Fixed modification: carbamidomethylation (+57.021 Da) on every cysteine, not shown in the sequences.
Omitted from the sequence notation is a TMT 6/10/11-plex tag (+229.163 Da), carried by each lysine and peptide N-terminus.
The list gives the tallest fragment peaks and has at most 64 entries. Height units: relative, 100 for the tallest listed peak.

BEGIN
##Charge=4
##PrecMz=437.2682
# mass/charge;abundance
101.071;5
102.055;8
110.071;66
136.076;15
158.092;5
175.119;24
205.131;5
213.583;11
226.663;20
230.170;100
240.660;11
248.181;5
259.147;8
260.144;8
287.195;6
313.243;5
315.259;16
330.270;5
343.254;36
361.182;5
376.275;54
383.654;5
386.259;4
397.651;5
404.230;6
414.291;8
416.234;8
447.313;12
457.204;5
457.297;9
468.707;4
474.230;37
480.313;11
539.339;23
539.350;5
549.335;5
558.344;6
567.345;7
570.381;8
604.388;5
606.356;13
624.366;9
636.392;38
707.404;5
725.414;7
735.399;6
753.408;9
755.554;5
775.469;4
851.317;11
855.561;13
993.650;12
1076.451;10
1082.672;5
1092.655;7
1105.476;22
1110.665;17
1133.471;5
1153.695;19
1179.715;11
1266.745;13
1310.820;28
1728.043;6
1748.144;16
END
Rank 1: IHSGEKPYK
Match confidence: possible
Other contenders: LHSGEKPYK, possible
These differ only by I and L, which have the same mass.
Precursor neutral mass: 1745.044 Da
Marked peaks for the first candidate: y(1) at 376.275, y(2) at 539.339, y(3) at 636.392, y(4) at 993.650, y(6) at 1179.715, y(7) at 1266.745, b(1) at 343.254, b(2) at 480.313, b(2)^2 at 240.660, b(3) at 567.345, b(4) at 624.366, b(5) at 753.408, b(6) at 1110.665, b(3)-H2O at 549.335, b(4)-H2O at 606.356, b(5)-H2O at 735.399, b(6)-H2O at 1092.655, a(1) at 315.259, a(3) at 539.350, a(5) at 725.414, a(6) at 1082.672, imm(E) at 102.055, imm(H) at 110.071, imm(Y) at 136.076, cleaved tag at 230.170

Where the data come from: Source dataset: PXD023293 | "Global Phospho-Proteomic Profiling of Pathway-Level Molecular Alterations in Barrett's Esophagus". Material from Homo sapiens was analysed. Experimental condition: material: esophageal biopsy; multiplexed: Barrett's esophagus, paired adjacent normal and non-Barrett's control biopsies. Protein digestion was performed with trypsin. MS used: Q Exactive HF-X. Note that fragments of known charge are reported as if singly charged.